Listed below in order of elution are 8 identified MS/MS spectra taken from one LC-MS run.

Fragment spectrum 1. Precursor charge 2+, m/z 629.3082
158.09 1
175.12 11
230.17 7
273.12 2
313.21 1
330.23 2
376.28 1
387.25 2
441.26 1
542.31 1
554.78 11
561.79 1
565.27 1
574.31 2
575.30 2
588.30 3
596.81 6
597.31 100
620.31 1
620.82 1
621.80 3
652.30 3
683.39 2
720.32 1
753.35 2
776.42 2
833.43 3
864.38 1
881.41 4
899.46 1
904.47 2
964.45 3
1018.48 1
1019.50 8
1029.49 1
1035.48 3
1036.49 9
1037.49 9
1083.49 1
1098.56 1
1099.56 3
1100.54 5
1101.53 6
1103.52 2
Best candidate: [+229.1629]-M[+15.9949]QTSFGADR, probability 90%
Modified residues: a TMT 6/10/11-plex tag on the N-terminus and oxidation on M1
Molecular formula: C49[13C]4H85N14[15N]O18S
Calculated monoisotopic mass: 1256.6022 Da
Error: -0.3 ppm
Share of listed intensity explained: 65%
Residues the ladder does not order: F5-D8
Ion assignments:
158.09 1 y1-NH3+
175.12 11 y1+
230.17 7 tag ion
273.12 2 y2-NH3+
313.21 1 unknown
330.23 2 unknown
376.28 1 unknown
387.25 2 unknown
441.26 1 b2-CH4SO+
542.31 1 b3-CH4SO+
554.78 11 unknown
561.79 1 unknown
565.27 1 y5+
574.31 2 unknown
575.30 2 unknown
588.30 3 b3-H2O+
596.81 6 unknown
597.31 100 parent-CH4SO++
620.31 1 unknown
620.82 1 unknown
621.80 3 unknown
652.30 3 y6+
683.39 2 unknown
720.32 1 unknown
753.35 2 y7+
776.42 2 b5-CH4SO+
833.43 3 b6-CH4SO+
864.38 1 y8-NH3+
881.41 4 y8+
899.46 1 unknown
904.47 2 b7-CH4SO+
964.45 3 unknown
1018.48 1 unknown
1019.50 8 b8-CH4SO+
1029.49 1 unknown
1035.48 3 unknown
1036.49 9 unknown
1037.49 9 unknown
1083.49 1 b8+
1098.56 1 unknown
1099.56 3 unknown
1100.54 5 unknown
1101.53 6 unknown
1103.52 2 unknown

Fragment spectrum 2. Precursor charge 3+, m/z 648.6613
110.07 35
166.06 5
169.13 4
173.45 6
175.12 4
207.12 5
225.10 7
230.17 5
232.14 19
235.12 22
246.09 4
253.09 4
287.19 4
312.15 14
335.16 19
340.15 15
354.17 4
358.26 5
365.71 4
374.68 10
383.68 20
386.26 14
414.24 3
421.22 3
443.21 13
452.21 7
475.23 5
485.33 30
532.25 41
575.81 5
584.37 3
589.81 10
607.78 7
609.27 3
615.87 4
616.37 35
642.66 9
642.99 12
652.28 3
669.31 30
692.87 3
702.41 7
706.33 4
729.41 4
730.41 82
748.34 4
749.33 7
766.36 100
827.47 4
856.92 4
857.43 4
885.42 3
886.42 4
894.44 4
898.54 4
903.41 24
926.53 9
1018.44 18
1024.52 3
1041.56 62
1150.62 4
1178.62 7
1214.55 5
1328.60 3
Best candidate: [+229.1629]-GVVMNPVDHPHGGGEGR, probability 99%
Modified residues: a TMT 6/10/11-plex tag on the N-terminus
Molecular formula: C79[13C]4H131N26[15N]O25S
Calculated monoisotopic mass: 1942.9635 Da
Error: -0.7 ppm
Share of listed intensity explained: 90%
Residues the ladder does not order: G13-E15
Ion assignments:
110.07 35 Imm-H
166.06 5 unknown
169.13 4 unknown
173.45 6 unknown
175.12 4 y1+
207.12 5 internal-HP-CO
225.10 7 internal-DH-CO
230.17 5 tag ion
232.14 19 y2+
235.12 22 internal-HP
246.09 4 internal-MN
253.09 4 internal-DH
287.19 4 b1+
312.15 14 internal-PVD
335.16 19 y7++
340.15 15 unknown
354.17 4 unknown
358.26 5 a2+
365.71 4 unknown
374.68 10 y8-H2O++
383.68 20 y8++
386.26 14 b2+
414.24 3 unknown
421.22 3 unknown
443.21 13 y9-H2O++
452.21 7 y9++
475.23 5 y5+
485.33 30 b3+
532.25 41 y6+
575.81 5 unknown
584.37 3 unknown
589.81 10 b9++
607.78 7 y12++
609.27 3 unknown
615.87 4 unknown
616.37 35 b4+
642.66 9 parent-H2O+++
642.99 12 parent-NH3+++
652.28 3 y7-NH3+
669.31 30 y7+
692.87 3 unknown
702.41 7 a5+
706.33 4 unknown
729.41 4 unknown
730.41 82 b5+
748.34 4 y8-H2O+
749.33 7 y8-NH3+
766.36 100 y8+
827.47 4 b6+
856.92 4 b15++
857.43 4 b15++ M+1
885.42 3 unknown
886.42 4 unknown
894.44 4 unknown
898.54 4 unknown
903.41 24 y9+
926.53 9 b7+
1018.44 18 y10+
1024.52 3 b8-NH3+
1041.56 62 b8+
1150.62 4 a9+
1178.62 7 b9+
1214.55 5 y12+
1328.60 3 y13+

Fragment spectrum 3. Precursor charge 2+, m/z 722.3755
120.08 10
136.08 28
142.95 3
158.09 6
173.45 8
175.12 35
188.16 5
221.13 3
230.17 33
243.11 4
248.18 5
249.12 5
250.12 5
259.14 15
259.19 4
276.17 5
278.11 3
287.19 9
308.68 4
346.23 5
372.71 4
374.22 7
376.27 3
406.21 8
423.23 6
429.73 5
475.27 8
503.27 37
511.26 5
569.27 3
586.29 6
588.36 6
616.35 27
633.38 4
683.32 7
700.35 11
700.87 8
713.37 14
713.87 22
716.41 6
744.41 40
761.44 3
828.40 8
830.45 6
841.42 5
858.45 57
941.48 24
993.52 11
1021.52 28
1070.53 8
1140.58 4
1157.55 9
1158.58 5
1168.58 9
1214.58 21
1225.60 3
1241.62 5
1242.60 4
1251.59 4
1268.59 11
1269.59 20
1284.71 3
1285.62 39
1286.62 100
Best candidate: [+229.1629]-GSELQNYFTR, probability 99%
Modified residues: a TMT 6/10/11-plex tag on the N-terminus
Molecular formula: C61[13C]4H99N16[15N]O20
Calculated monoisotopic mass: 1442.7357 Da
Error: +0.5 ppm
Share of listed intensity explained: 64%
Residues the ladder does not order: none
Ion assignments:
120.08 10 Imm-F
136.08 28 Imm-Y
142.95 3 unknown
158.09 6 y1-NH3+
173.45 8 unknown
175.12 35 y1+
188.16 5 unknown
221.13 3 internal-FT-CO
230.17 33 tag ion
243.11 4 internal-QN
248.18 5 unknown
249.12 5 internal-FT
250.12 5 internal-NY-CO
259.14 15 y2-NH3+
259.19 4 a1+
276.17 5 y2+
278.11 3 internal-NY
287.19 9 b1+
308.68 4 unknown
346.23 5 a2+
372.71 4 unknown
374.22 7 b2+
376.27 3 unknown
406.21 8 y3-NH3+
423.23 6 y3+
429.73 5 unknown
475.27 8 a3+
503.27 37 b3+
511.26 5 unknown
569.27 3 y4-NH3+
586.29 6 y4+
588.36 6 unknown
616.35 27 b4+
633.38 4 unknown
683.32 7 y5-NH3+
700.35 11 unknown
700.87 8 unknown
713.37 14 parent-H2O++
713.87 22 parent-NH3++
716.41 6 a5+
744.41 40 b5+
761.44 3 unknown
828.40 8 y6+
830.45 6 a6+
841.42 5 b6-NH3+
858.45 57 b6+
941.48 24 y7+
993.52 11 a7+
1021.52 28 b7+
1070.53 8 y8+
1140.58 4 unknown
1157.55 9 y9+
1158.58 5 unknown
1168.58 9 b8+
1214.58 21 unknown
1225.60 3 unknown
1241.62 5 unknown
1242.60 4 unknown
1251.59 4 unknown
1268.59 11 unknown
1269.59 20 unknown
1284.71 3 unknown
1285.62 39 unknown
1286.62 100 unknown

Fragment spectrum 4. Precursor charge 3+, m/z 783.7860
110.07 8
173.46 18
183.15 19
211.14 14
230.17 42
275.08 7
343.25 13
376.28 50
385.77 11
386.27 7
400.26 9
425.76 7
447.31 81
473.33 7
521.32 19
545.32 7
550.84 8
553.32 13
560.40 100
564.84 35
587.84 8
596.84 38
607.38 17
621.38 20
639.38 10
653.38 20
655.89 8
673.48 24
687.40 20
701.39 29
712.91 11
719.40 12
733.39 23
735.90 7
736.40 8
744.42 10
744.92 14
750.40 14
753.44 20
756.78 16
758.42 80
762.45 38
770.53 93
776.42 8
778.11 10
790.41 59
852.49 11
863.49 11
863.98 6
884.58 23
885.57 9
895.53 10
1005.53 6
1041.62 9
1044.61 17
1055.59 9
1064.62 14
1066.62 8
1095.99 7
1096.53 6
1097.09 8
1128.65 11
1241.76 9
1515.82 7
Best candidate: [+229.1629]-M[+15.9949]K[+229.1629]ELESIC[+57.0215]NPIIAK[+229.1629], probability 99%
Modified residues: a TMT 6/10/11-plex tag on the N-terminus, oxidation on M1, a TMT 6/10/11-plex tag on K2, carbamidomethylation on C8 and a TMT 6/10/11-plex tag on K14
Molecular formula: C95[13C]12H184N21[15N]3O29S2
Calculated monoisotopic mass: 2348.3416 Da
Error: -2.3 ppm
Share of listed intensity explained: 55%
Residues the ladder does not order: M1-E5
Ion assignments:
110.07 8 unknown
173.46 18 unknown
183.15 19 internal-PI-CO
211.14 14 internal-PI
230.17 42 tag ion
275.08 7 internal-C[+57.0215]N
343.25 13 unknown
376.28 50 y1+
385.77 11 y5++
386.27 7 unknown
400.26 9 unknown
425.76 7 unknown
447.31 81 y2+
473.33 7 unknown
521.32 19 unknown
545.32 7 unknown
550.84 8 unknown
553.32 13 b5++
560.40 100 y3+
564.84 35 unknown
587.84 8 b6-H2O++
596.84 38 b6++
607.38 17 unknown
621.38 20 unknown
639.38 10 unknown
653.38 20 b7++
655.89 8 unknown
673.48 24 y4+
687.40 20 unknown
701.39 29 unknown
712.91 11 unknown
719.40 12 unknown
733.39 23 b8++
735.90 7 unknown
736.40 8 unknown
744.42 10 unknown
744.92 14 unknown
750.40 14 unknown
753.44 20 unknown
756.78 16 unknown
758.42 80 unknown
762.45 38 parent-CH4SO+++
770.53 93 y5+
776.42 8 unknown
778.11 10 parent-NH3+++
790.41 59 b9++
852.49 11 unknown
863.49 11 unknown
863.98 6 unknown
884.58 23 y6+
885.57 9 unknown
895.53 10 unknown
1005.53 6 unknown
1041.62 9 unknown
1044.61 17 y7+
1055.59 9 unknown
1064.62 14 unknown
1066.62 8 unknown
1095.99 7 unknown
1096.53 6 unknown
1097.09 8 unknown
1128.65 11 unknown
1241.76 9 b7-CH4SO+
1515.82 7 b9-CH4SO+

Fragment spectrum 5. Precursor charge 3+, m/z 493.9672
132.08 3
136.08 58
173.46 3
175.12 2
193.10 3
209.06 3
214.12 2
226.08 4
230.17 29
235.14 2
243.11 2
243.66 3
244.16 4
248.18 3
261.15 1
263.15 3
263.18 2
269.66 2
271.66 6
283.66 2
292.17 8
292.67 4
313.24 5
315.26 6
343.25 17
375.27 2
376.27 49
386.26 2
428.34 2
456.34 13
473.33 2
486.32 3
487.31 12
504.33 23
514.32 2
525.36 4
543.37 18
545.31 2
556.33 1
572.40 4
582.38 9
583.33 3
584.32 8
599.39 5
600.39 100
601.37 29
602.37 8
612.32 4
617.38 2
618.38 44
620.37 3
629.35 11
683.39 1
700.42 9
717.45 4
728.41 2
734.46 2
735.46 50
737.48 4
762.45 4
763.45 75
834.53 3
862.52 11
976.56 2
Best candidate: [+229.1629]-LLSGYVNQK[+229.1629], probability 99%
Modified residues: a TMT 6/10/11-plex tag on the N-terminus and a TMT 6/10/11-plex tag on K9
Molecular formula: C62[13C]8H116N14[15N]2O18
Calculated monoisotopic mass: 1478.8863 Da
Error: -4.4 ppm
Share of listed intensity explained: 78%
Residues the ladder does not order: none
Ion assignments:
132.08 3 unknown
136.08 58 Imm-Y
173.46 3 unknown
175.12 2 unknown
193.10 3 unknown
209.06 3 unknown
214.12 2 internal-VN
226.08 4 unknown
230.17 29 tag ion
235.14 2 unknown
243.11 2 internal-NQ
243.66 3 unknown
244.16 4 y2-NH3++
248.18 3 unknown
261.15 1 unknown
263.15 3 unknown
263.18 2 unknown
269.66 2 unknown
271.66 6 unknown
283.66 2 unknown
292.17 8 unknown
292.67 4 unknown
313.24 5 unknown
315.26 6 a1+
343.25 17 b1+
375.27 2 unknown
376.27 49 y1+
386.26 2 unknown
428.34 2 a2+
456.34 13 b2+
473.33 2 unknown
486.32 3 y2-H2O+
487.31 12 y2-NH3+
504.33 23 y2+
514.32 2 unknown
525.36 4 b3-H2O+
543.37 18 b3+
545.31 2 unknown
556.33 1 unknown
572.40 4 a4+
582.38 9 b4-H2O+
583.33 3 unknown
584.32 8 unknown
599.39 5 unknown
600.39 100 b4+
601.37 29 unknown
602.37 8 unknown
612.32 4 unknown
617.38 2 unknown
618.38 44 y3+
620.37 3 unknown
629.35 11 unknown
683.39 1 unknown
700.42 9 y4-NH3+
717.45 4 y4+
728.41 2 unknown
734.46 2 unknown
735.46 50 a5+
737.48 4 unknown
762.45 4 unknown
763.45 75 b5+
834.53 3 a6+
862.52 11 b6+
976.56 2 b7+

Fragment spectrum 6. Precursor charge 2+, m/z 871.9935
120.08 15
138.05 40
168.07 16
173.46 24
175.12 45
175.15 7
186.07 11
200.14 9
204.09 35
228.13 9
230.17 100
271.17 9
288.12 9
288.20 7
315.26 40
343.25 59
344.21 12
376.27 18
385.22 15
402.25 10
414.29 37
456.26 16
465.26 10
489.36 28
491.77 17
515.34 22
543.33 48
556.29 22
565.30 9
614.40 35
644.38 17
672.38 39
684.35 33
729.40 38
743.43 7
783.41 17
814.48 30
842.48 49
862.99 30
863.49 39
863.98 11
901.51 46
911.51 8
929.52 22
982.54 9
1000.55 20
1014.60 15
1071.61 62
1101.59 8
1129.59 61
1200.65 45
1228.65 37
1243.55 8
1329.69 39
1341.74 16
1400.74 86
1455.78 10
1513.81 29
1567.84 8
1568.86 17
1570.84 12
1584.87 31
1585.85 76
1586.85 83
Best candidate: [+229.1629]-LAEEGISAEVINLR, probability 99%
Modified residues: a TMT 6/10/11-plex tag on the N-terminus
Molecular formula: C73[13C]4H132N19[15N]O25
Calculated monoisotopic mass: 1741.9777 Da
Error: -3.0 ppm
Share of listed intensity explained: 67%
Residues the ladder does not order: none
Ion assignments:
120.08 15 unknown
138.05 40 unknown
168.07 16 unknown
173.46 24 unknown
175.12 45 y1+
175.15 7 unknown
186.07 11 unknown
200.14 9 internal-IN-CO
204.09 35 unknown
228.13 9 internal-IN
230.17 100 tag ion
271.17 9 y2-NH3+
288.12 9 internal-SAE
288.20 7 y2+
315.26 40 a1+
343.25 59 b1+
344.21 12 unknown
376.27 18 unknown
385.22 15 y3-NH3+
402.25 10 y3+
414.29 37 b2+
456.26 16 unknown
465.26 10 unknown
489.36 28 unknown
491.77 17 unknown
515.34 22 y4+
543.33 48 b3+
556.29 22 unknown
565.30 9 unknown
614.40 35 y5+
644.38 17 a4+
672.38 39 b4+
684.35 33 unknown
729.40 38 b5+
743.43 7 y6+
783.41 17 unknown
814.48 30 y7+
842.48 49 b6+
862.99 30 parent-H2O++
863.49 39 parent-NH3++
863.98 11 unknown
901.51 46 y8+
911.51 8 b7-H2O+
929.52 22 b7+
982.54 9 b8-H2O+
1000.55 20 b8+
1014.60 15 y9+
1071.61 62 y10+
1101.59 8 a9+
1129.59 61 b9+
1200.65 45 y11+
1228.65 37 b10+
1243.55 8 unknown
1329.69 39 y12+
1341.74 16 b11+
1400.74 86 y13+
1455.78 10 b12+
1513.81 29 unknown
1567.84 8 unknown
1568.86 17 b13+
1570.84 12 unknown
1584.87 31 unknown
1585.85 76 unknown
1586.85 83 unknown

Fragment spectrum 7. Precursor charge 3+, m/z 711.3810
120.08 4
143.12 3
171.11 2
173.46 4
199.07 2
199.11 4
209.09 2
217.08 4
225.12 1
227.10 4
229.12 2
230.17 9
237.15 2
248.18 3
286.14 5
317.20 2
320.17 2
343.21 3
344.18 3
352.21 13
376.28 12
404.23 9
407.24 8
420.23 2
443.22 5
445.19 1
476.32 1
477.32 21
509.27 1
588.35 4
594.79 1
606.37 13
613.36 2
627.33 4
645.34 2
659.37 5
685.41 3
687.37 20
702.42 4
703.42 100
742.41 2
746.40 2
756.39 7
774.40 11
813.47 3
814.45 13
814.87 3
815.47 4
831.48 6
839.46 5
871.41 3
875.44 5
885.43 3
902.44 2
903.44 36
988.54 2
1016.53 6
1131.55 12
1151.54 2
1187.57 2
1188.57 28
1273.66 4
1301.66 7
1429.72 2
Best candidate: [+229.1629]-SSPWSELDGLQPETK[+229.1629], probability 99%
Modified residues: a TMT 6/10/11-plex tag on the N-terminus and a TMT 6/10/11-plex tag on K15
Molecular formula: C89[13C]8H152N20[15N]2O31
Calculated monoisotopic mass: 2131.1203 Da
Error: +0.4 ppm
Share of listed intensity explained: 86%
Residues the ladder does not order: P3-W4
Ion assignments:
120.08 4 unknown
143.12 3 internal-GL-CO
171.11 2 internal-GL
173.46 4 unknown
199.07 2 internal-SE-H2O
199.11 4 internal-PE-CO
209.09 2 internal-PE-H2O
217.08 4 internal-SE
225.12 1 unknown
227.10 4 internal-PE
229.12 2 internal-LD
230.17 9 tag ion
237.15 2 unknown
248.18 3 unknown
286.14 5 internal-LDG
317.20 2 b1+
320.17 2 unknown
343.21 3 y4-H2O++
344.18 3 unknown
352.21 13 y4++
376.28 12 y1+
404.23 9 b2+
407.24 8 y5-H2O++
420.23 2 unknown
443.22 5 unknown
445.19 1 internal-SELD
476.32 1 unknown
477.32 21 y2+
509.27 1 unknown
588.35 4 y3-H2O+
594.79 1 unknown
606.37 13 y3+
613.36 2 unknown
627.33 4 unknown
645.34 2 unknown
659.37 5 a4+
685.41 3 y4-H2O+
687.37 20 b4+
702.42 4 unknown
703.42 100 y4+
742.41 2 unknown
746.40 2 a5+
756.39 7 b5-H2O+
774.40 11 b5+
813.47 3 y5-H2O+
814.45 13 y5-NH3+
814.87 3 unknown
815.47 4 unknown
831.48 6 y5+
839.46 5 unknown
871.41 3 unknown
875.44 5 a6+
885.43 3 b6-H2O+
902.44 2 unknown
903.44 36 b6+
988.54 2 unknown
1016.53 6 b7+
1131.55 12 b8+
1151.54 2 unknown
1187.57 2 unknown
1188.57 28 b9+
1273.66 4 a10+
1301.66 7 b10+
1429.72 2 b11+

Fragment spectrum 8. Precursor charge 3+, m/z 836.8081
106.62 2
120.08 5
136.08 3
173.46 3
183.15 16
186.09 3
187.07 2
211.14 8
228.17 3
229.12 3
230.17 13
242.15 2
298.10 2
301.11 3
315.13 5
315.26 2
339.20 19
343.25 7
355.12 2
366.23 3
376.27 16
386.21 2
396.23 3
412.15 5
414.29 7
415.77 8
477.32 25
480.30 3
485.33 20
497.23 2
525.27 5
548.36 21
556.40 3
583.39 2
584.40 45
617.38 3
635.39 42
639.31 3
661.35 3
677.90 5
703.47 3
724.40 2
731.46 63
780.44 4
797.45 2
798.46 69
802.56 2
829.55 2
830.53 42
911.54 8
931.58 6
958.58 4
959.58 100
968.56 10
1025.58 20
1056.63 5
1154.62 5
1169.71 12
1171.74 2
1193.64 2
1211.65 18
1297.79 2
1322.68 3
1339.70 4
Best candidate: [+229.1629]-IAAVFVEPIQGEGGIYSATK[+229.1629], probability 99%
Modified residues: a TMT 6/10/11-plex tag on the N-terminus and a TMT 6/10/11-plex tag on K20
Molecular formula: C110[13C]8H188N24[15N]2O33
Calculated monoisotopic mass: 2507.4041 Da
Error: -0.7 ppm
Share of listed intensity explained: 91%
Residues the ladder does not order: none
Ion assignments:
106.62 2 unknown
120.08 5 Imm-F
136.08 3 Imm-Y
173.46 3 unknown
183.15 16 internal-PI-CO
186.09 3 internal-QG
187.07 2 internal-GE
211.14 8 internal-PI
228.17 3 unknown
229.12 3 internal-VE
230.17 13 tag ion
242.15 2 internal-IQ
298.10 2 unknown
301.11 3 internal-GEGG
315.13 5 internal-QGE
315.26 2 a1+
339.20 19 internal-PIQ
343.25 7 b1+
355.12 2 unknown
366.23 3 unknown
376.27 16 y1+
386.21 2 unknown
396.23 3 internal-PIQG
412.15 5 unknown
414.29 7 b2+
415.77 8 unknown
477.32 25 y2+
480.30 3 unknown
485.33 20 b3+
497.23 2 unknown
525.27 5 internal-PIQGE
548.36 21 y3+
556.40 3 a4+
583.39 2 unknown
584.40 45 b4+
617.38 3 y4-H2O+
635.39 42 y4+
639.31 3 unknown
661.35 3 y11-H2O++
677.90 5 unknown
703.47 3 a5+
724.40 2 unknown
731.46 63 b5+
780.44 4 y5-H2O+
797.45 2 unknown
798.46 69 y5+
802.56 2 unknown
829.55 2 unknown
830.53 42 b6+
911.54 8 y6+
931.58 6 a7+
958.58 4 unknown
959.58 100 b7+
968.56 10 y7+
1025.58 20 y8+
1056.63 5 b8+
1154.62 5 y9+
1169.71 12 b9+
1171.74 2 unknown
1193.64 2 y10-H2O+
1211.65 18 y10+
1297.79 2 unknown
1322.68 3 y11-NH3+
1339.70 4 y11+

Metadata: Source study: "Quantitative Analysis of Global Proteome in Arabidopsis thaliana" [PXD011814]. Species: Arabidopsis thaliana. Quantitative proteomics of Arabidopsis thaliana seedlings comparing the gr1 mutant with wild type. Samples were TMT 6-plex labelled, pooled and fractionated by high pH reverse-phase HPLC, so each run is one fraction of the mixed sample. Conditions of this sample: material: seedling. The digestion used trypsin. The spectra come from Q Exactive, and fragmentation was by HCD.